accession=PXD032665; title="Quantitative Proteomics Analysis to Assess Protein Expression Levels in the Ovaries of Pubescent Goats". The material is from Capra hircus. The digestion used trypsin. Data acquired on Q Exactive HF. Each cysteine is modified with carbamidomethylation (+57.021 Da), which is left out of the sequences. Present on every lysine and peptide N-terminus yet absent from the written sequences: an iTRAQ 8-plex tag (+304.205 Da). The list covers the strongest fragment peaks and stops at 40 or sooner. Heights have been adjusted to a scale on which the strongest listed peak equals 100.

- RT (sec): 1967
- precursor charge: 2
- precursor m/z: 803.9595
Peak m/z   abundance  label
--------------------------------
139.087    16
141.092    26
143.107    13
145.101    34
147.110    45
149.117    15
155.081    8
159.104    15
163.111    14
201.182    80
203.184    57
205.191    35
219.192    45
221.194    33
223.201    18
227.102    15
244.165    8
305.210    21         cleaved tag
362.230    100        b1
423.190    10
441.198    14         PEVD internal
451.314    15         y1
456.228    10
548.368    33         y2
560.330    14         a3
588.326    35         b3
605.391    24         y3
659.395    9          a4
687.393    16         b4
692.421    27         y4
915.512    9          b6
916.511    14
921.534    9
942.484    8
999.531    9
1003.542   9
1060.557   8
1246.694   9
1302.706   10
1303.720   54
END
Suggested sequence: GPEVDISGPK [firm, 99%]
Modifications: only the fixed ones
Formula: C57[13C]14H119N17[15N]2O22
Monoisotopic mass: 1605.9187 Da
Mass error: -8.9 ppm
Explained intensity: 34%
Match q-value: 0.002
Protein's organism: Capra hircus
Precursor neutral mass: 1605.904 Da